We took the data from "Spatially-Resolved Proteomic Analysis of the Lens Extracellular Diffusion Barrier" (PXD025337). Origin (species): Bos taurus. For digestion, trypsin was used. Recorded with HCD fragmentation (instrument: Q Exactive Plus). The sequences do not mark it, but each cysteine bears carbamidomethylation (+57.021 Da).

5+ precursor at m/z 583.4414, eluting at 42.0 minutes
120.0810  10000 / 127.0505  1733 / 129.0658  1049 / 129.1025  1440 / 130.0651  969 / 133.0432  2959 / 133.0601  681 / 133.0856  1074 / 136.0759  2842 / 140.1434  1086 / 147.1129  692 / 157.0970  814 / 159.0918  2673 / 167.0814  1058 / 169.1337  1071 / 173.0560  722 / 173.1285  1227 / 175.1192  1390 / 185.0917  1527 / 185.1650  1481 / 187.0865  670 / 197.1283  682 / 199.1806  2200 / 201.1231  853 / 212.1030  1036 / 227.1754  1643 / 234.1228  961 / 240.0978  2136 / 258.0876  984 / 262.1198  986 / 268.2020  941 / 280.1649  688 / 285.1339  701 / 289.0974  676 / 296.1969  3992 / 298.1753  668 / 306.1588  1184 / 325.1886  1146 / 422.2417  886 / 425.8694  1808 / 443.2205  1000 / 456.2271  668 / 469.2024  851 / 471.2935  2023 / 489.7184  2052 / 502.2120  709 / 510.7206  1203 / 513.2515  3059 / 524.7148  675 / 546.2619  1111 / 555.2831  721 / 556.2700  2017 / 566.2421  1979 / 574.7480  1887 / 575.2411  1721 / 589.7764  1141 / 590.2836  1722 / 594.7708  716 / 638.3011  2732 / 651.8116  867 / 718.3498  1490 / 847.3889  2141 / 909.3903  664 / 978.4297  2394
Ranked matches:
1. GDFNGQM[Oxidation]HETTEDCPSIMEQFHMR 0.90
PTMs: oxidation on M7
Theoretical neutral mass: 2912.1622 Da
From protein: Gamma-crystallin S (CRYGS, P06504)
Protein's organism: Bos taurus
Observed mass: 2912.171 Da
Order not shown by the fragments: G1-D2, F3-C14
Fragment matches: immonium F = 120.0810 | immonium C(cam) = 133.0432 | b2 = 173.0560 | y1 = 175.1192 | internal PSI-H2O = 280.1649 | internal PSI = 298.1753 | y2 = 306.1588 | y10+++ = 425.8694 | y3 = 443.2205 | internal HETT = 469.2024 | y7++ = 489.7184 | y8++ = 546.2619 | y9++ = 589.7764 | y4 = 590.2836 | y10++ = 638.3011 | y5 = 718.3498 | y6 = 847.3889 | y7 = 978.4297